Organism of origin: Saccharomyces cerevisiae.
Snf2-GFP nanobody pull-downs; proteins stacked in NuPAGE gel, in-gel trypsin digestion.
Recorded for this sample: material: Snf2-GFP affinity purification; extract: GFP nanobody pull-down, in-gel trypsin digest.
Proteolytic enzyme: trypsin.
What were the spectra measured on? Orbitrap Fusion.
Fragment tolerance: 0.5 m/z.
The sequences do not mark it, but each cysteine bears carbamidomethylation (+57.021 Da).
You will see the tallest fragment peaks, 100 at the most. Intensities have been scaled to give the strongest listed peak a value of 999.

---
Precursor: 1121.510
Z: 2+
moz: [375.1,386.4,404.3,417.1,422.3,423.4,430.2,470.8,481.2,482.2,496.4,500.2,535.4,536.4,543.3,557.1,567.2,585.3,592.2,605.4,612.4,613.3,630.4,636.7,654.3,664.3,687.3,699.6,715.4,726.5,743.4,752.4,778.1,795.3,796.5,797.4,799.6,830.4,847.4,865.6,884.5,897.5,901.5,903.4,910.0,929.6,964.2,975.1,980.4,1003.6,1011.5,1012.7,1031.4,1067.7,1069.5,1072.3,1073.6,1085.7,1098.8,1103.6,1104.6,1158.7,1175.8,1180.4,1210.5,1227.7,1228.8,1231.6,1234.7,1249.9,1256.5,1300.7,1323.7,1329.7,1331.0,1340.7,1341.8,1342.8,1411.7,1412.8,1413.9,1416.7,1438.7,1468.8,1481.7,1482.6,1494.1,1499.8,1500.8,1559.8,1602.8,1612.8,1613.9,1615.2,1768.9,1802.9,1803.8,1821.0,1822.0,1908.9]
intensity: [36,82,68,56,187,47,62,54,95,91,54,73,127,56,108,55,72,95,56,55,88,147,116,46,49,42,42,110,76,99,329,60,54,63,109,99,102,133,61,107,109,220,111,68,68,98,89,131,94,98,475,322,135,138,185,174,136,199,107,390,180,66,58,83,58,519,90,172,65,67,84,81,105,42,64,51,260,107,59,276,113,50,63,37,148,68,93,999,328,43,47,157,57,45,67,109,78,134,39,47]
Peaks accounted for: b4 = 386.4 | y4-18 = 404.3 | y4 = 422.3 | y4 M+1 = 423.4 | y5 = 535.4 | y5 M+1 = 536.4 | y11-18^2+ = 605.4 | b6-18 = 612.4 | b6-17 = 613.3 | b6 = 630.4 | a7 = 715.4 | b7-17 = 726.5 | b7 = 743.4 | y7 = 796.5 | b8 = 830.4 | b9-17 = 884.5 | y8 = 897.5 | b9 = 901.5 | y9 = 1011.5 | y9 M+1 = 1012.7 | y11-17 = 1210.5 | y11 = 1227.7 | y11 M+1 = 1228.8 | b12 = 1231.6 | y12-18 = 1323.7 | y12 = 1341.8 | y12 M+1 = 1342.8 | y13 = 1412.8 | y13 M+1 = 1413.9 | y14-18 = 1481.7 | y14 = 1499.8 | y14 M+1 = 1500.8 | y15 = 1612.8 | y15 M+1 = 1613.9 | b17-18 = 1802.9 | b17 = 1821.0 | b17 M+1 = 1822.0
Rank 1: ISNAN(+0.98)EISANTN(+0.98)NTCTISTSK
Confidence in the match: 45%
Other possibilities: ISN(+0.98)ANEISANTN(+0.98)NTCTISTSK (confidence 35%); ISNAN(+0.98)EISANTNN(+0.98)TCTISTSK (confidence 5%)
From protein: SWI/SNF global transcription activator complex subunit SWP82 (SWP82, P43554); Measured neutral mass: 2241.005 Da